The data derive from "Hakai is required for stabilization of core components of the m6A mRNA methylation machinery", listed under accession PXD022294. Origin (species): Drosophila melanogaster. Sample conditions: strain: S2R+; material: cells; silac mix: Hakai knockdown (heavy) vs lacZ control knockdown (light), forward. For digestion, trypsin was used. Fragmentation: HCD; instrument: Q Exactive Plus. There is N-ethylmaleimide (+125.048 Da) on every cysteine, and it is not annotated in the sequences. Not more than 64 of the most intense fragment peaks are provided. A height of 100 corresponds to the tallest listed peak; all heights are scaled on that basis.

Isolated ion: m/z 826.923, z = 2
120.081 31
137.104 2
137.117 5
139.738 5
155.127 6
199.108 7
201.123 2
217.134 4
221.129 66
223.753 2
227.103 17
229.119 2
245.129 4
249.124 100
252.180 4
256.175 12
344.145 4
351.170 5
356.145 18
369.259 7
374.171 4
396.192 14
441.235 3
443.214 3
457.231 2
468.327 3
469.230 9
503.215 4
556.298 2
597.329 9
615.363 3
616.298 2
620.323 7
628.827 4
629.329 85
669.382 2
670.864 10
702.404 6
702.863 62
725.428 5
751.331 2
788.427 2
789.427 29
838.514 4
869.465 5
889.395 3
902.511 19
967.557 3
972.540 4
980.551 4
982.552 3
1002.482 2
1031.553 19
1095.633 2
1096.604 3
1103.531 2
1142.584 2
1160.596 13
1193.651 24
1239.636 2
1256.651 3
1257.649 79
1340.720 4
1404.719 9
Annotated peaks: 155.127 is y1, 256.175 is y2, 369.259 is y3, 468.327 is y4, 615.363 is y5, 789.427 is y7, 902.511 is y8, 1031.553 is y9, 1160.596 is y10, 1257.649 is y11, 629.329 is y11 2+, 1404.719 is y12, 702.863 is y12 2+, 249.124 is b2, 396.192 is b3, 751.331 is b6, 137.117 is y1-H2O, 725.428 is y7-CH4SO, 838.514 is y8-CH4SO, 967.557 is y9-CH4SO, 1096.604 is y10-CH4SO, 1142.584 is y10-H2O, 1193.651 is y11-CH4SO, 1239.636 is y11-H2O, 597.329 is y11-CH4SO 2+, 620.323 is y11-H2O 2+, 1340.720 is y12-CH4SO, 670.864 is y12-CH4SO 2+, 221.129 is a2, 199.108 is internal-PE-CO, 201.123 is internal-IS, 217.134 is internal-FP-CO, 227.103 is internal-PE, 245.129 is internal-FP, 356.145 is internal-PEE, 374.171 is internal-FPE, 469.230 is internal-PEEI, 503.215 is internal-FPEE, 120.081 is imm(F)
ID: TFFPEEISSM(ox)VLTK(+8), very strong, 99%
Modifications: oxidation on M10 and a heavy SILAC label on K14
Formula: C69[13C]6H117N13[15N]2O24S
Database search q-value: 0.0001
Order not fixed by the main ion series: T1-F2